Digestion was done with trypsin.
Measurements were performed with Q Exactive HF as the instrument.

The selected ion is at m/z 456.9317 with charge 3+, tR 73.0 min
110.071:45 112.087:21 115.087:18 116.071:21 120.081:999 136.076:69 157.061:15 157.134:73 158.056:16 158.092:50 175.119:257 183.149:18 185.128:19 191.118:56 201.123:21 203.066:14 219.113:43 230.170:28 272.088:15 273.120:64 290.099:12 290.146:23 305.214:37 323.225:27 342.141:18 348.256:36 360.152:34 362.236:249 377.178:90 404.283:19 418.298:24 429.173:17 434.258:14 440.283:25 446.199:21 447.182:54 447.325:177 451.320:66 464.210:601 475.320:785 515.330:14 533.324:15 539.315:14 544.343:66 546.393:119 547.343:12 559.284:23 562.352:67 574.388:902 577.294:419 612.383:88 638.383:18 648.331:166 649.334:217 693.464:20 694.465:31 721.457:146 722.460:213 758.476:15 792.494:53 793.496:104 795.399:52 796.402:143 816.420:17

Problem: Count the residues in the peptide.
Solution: Residue count: 10.

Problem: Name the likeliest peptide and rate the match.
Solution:
1. (tmtpro)-GLVFAISSDR (99%)

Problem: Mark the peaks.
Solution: imm R-NH3 = 112.09, imm F = 120.08, int(AI-CO) = 157.13, y1-NH3 = 158.09, y1 = 175.12, int(AI) = 185.13, int(FA-CO) = 191.12, int(IS) = 201.12, int(SD) = 203.07, int(FA) = 219.11, int(SSD-H2O) = 272.09, y2-NH3 = 273.12, int(SSD) = 290.10, y2 = 290.15, whole tag = 305.21, y3-NH3 = 360.15, b1 = 362.24, y3 = 377.18, y4-H2O = 446.20, y4-NH3 = 447.18, a2 = 447.33, y4 = 464.21, b2 = 475.32, a3 = 546.39, y5-H2O = 559.28, b3 = 574.39, y5 = 577.29, y6 = 648.33, a4 = 693.46, b4 = 721.46, b5 = 792.49, y7 = 795.40